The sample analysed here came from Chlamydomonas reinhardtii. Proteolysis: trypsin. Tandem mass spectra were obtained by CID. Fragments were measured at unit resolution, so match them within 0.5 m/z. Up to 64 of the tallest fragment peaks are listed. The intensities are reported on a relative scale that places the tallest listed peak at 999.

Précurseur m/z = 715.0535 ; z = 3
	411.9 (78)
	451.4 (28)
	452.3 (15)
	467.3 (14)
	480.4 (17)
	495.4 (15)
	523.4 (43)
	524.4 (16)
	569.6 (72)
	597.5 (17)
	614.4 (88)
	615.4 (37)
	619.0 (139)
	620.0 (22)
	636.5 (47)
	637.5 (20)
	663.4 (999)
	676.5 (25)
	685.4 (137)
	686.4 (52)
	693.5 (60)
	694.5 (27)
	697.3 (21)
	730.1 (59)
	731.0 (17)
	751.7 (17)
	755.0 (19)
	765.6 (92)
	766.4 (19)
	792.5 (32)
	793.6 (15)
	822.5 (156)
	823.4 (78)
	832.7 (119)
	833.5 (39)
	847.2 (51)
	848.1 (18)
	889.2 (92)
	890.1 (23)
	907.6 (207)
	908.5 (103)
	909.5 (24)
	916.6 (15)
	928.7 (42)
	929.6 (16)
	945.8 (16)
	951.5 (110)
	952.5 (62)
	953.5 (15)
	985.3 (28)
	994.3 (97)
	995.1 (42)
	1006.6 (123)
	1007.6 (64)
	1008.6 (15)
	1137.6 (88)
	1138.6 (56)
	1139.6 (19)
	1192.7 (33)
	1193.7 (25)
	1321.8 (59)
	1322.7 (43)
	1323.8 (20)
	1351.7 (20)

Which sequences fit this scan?
RGVPILGVDVWEHAYYLR, almost certain

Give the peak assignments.
411.9 -> y6++, 451.4 -> y3, 523.4 -> b5, 524.4 -> b5 M+1, 614.4 -> y4, 615.4 -> y4 M+1, 619.0 -> y9++, 636.5 -> b6, 637.5 -> b6 M+1, 663.4 -> y17+++, 685.4 -> y5, 686.4 -> y5 M+1, 693.5 -> b7, 694.5 -> b7 M+1, 730.1 -> b13++, 765.6 -> b14++, 792.5 -> b8, 793.6 -> b8 M+1, 822.5 -> y6, 823.4 -> y6 M+1, 847.2 -> b15++, 907.6 -> b9, 908.5 -> b9 M+1, 928.7 -> b16++, 951.5 -> y7, 952.5 -> y7 M+1, 994.3 -> y17++, 1006.6 -> b10, 1007.6 -> b10 M+1, 1137.6 -> y8, 1138.6 -> y8 M+1, 1192.7 -> b11, 1193.7 -> b11 M+1, 1321.8 -> b12, 1322.7 -> b12 M+1, 1351.7 -> y10

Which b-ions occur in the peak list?
b5, b6, b7, b8, b9, b10, b11, b12, b13, b14, b15 and b16.

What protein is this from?
superoxide dismutase (MSD3, A8J3M8), residues 232 to 249.

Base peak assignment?
The annotation at m/z 663.4 is y17+++, which stands for the last 17 residues (GVPILGVDVWEHAYYLR), charge 3+.

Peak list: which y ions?
y3, y4, y5, y6, y7, y8, y9, y10 and y17.